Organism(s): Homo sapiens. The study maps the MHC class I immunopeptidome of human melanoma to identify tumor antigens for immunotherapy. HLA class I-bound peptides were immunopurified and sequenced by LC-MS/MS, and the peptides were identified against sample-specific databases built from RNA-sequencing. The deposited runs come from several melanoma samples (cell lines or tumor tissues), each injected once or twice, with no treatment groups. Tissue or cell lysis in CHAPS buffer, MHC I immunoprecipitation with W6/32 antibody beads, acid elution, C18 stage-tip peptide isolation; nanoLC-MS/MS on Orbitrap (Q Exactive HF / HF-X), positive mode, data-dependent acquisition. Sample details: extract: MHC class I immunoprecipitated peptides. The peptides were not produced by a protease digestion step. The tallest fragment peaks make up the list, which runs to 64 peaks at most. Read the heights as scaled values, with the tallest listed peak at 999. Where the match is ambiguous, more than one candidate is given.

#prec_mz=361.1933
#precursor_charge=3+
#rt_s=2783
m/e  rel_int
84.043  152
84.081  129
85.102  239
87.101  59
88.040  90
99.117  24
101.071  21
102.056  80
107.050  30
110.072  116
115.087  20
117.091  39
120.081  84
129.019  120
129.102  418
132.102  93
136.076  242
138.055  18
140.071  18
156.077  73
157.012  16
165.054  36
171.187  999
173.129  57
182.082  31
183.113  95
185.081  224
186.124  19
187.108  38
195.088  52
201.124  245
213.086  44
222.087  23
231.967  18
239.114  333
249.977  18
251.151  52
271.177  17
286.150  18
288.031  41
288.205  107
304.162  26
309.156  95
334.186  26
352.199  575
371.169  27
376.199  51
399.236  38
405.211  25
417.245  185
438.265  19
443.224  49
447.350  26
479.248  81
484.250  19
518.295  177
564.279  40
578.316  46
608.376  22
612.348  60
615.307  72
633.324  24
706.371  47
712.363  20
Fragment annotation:
- 88.04: immonium D
- 102.06: immonium E
- 110.07: immonium H
- 132.10: y1+
- 239.11: b2+
- 271.18: y2-NH3+
- 288.21: y2+
- 334.19: b3-H2O+
- 352.20: b3+
- 399.24: y3-H2O+
- 417.25: y3+
- 518.30: y4+
- 564.28: b5+
- 615.31: y5-H2O+
- 633.32: y5+
- 712.36: y6-H2O+
Top candidate: THLPDTERL, 0.99
Modified residues: none; Formula: C46H76N14O16; Intensity explained: 32%; Bond coverage: 7 of 8; Protein match: Protein Aster-C (GRAMD1C, Q8IYS0); Residues: 76-84